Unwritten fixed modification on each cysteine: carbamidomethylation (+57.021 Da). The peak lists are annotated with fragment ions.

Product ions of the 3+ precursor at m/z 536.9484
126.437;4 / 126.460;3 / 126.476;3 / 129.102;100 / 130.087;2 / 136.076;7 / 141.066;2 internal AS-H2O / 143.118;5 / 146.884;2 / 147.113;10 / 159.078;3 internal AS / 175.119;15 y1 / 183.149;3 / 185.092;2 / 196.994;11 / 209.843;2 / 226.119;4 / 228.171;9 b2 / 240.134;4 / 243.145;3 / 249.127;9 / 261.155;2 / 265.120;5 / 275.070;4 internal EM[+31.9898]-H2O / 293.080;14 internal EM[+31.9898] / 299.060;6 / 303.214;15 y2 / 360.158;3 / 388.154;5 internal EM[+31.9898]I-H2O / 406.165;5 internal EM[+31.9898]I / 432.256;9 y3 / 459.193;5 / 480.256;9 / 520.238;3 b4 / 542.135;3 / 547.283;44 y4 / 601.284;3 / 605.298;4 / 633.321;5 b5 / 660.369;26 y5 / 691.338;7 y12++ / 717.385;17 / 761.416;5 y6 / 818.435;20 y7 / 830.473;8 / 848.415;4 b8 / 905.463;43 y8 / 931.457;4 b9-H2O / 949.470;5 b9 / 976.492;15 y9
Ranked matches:
  VKEM[+31.9898]IASGTLDEKR 85%
Theoretical neutral mass: 1607.8189 Da
Explained intensity: 53%
Bonds covered: 11 of 13
Precursor neutral mass: 1607.823 Da
Order taken from the database: V1-K2, E3-M4

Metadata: Material from Sordaria macrospora was analysed. Conditions of this sample: strain: R19027 (wild type); genotype: wild type; genome: PRJNA391581; material: mycelium; time: 7 days; medium: BMM liquid medium; method: trypsin digestion, pH 8. The peptides result from digestion with trypsin.